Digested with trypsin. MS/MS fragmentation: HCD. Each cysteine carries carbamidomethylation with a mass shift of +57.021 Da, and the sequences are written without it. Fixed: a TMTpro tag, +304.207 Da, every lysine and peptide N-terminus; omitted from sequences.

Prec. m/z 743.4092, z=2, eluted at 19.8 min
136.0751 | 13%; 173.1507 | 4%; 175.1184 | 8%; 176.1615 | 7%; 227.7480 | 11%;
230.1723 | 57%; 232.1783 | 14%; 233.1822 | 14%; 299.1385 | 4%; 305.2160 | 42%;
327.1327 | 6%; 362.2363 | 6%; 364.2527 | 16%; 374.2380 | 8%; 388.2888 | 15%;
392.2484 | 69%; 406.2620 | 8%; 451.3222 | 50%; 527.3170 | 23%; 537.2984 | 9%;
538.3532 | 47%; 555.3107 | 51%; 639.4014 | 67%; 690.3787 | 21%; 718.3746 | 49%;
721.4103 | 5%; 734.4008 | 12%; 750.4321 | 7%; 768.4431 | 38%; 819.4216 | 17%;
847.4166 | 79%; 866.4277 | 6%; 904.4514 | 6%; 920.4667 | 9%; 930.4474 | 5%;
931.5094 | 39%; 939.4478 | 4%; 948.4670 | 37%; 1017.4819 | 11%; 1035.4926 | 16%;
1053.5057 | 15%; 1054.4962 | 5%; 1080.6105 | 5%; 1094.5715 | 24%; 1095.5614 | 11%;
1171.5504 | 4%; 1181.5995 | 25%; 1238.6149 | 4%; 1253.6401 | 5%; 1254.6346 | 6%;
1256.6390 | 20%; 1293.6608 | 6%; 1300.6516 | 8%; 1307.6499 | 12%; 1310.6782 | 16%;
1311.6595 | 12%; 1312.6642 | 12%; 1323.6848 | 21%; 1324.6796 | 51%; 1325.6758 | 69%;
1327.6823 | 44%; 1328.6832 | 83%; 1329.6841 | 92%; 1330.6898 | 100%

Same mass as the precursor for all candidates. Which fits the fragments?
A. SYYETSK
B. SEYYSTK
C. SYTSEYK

Candidate A.

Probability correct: 99%
Annotated peaks:
136.0751 → Imm-Y
299.1385 → int YY-CO
305.2160 → whole tag
327.1327 → int YY
364.2527 → a1
392.2484 → b1
451.3222 → y1
527.3170 → a2
537.2984 → b2-H2O
538.3532 → y2
555.3107 → b2
639.4014 → y3
690.3787 → a3
718.3746 → b3
734.4008 → parent-H2O²⁺
750.4321 → y4-H2O
768.4431 → y4
819.4216 → a4
847.4166 → b4
920.4667 → a5
930.4474 → b5-H2O
931.5094 → y5
948.4670 → b5
1017.4819 → b6-H2O
1035.4926 → b6
1094.5715 → y6